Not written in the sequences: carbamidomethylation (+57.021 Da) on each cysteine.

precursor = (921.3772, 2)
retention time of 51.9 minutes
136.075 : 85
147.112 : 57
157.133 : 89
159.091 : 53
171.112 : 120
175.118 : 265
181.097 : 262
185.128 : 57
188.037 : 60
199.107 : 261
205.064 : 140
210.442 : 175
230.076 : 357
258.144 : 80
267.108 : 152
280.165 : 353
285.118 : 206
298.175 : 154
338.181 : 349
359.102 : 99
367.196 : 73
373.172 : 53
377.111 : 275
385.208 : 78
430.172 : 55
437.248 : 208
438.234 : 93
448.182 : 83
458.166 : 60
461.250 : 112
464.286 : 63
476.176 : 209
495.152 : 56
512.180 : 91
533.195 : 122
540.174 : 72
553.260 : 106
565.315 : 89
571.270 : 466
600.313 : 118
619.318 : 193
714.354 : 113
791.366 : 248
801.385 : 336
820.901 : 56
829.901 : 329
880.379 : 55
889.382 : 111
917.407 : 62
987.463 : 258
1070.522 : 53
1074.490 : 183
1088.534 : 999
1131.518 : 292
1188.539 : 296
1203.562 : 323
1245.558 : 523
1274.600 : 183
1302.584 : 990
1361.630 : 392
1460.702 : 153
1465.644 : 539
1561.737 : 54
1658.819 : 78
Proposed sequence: GDGM(ox)YGGGGSWSNYVYR
ID confidence: near certain, 99%
Lower-ranked matches: none close
Formula: C80H108N22O27S
Calculated monoisotopic mass: 1840.7475 Da
Mass error: -4.2 ppm
Intensity explained: 48%
From protein: Hemicentin-1-like (LOC116297261, A0A6P8I0R0)
Position in protein: 101-117
Observed mass: 1840.740 Da
Order taken from the database: G1-G3
Assignments: y1 (175.118), y2 (338.181), y3 (437.248), y4 (600.313), y5 (714.354), y6 (801.385), y7 (987.463), y8 (1074.490), y9 (1131.518), y10 (1188.539), y11 (1245.558), y12 (1302.584), y13 (1465.644), b3 (230.076), b4 (377.111), b5 (540.174), b4-H2O (359.102), b5-CH4SO (476.176), b6-CH4SO (533.195), a5 (512.180), p-CH4SO++ (889.382), int(GM(ox)) (205.064), Y immonium (136.075), W immonium (159.091)

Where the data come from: Sampled organism(s): Actinia fragacea. Sample conditions: material: nematocysts; extract: SDT buffer protein extract, trypsin digest. Protease used: trypsin. Instrument of acquisition: Q Exactive HF.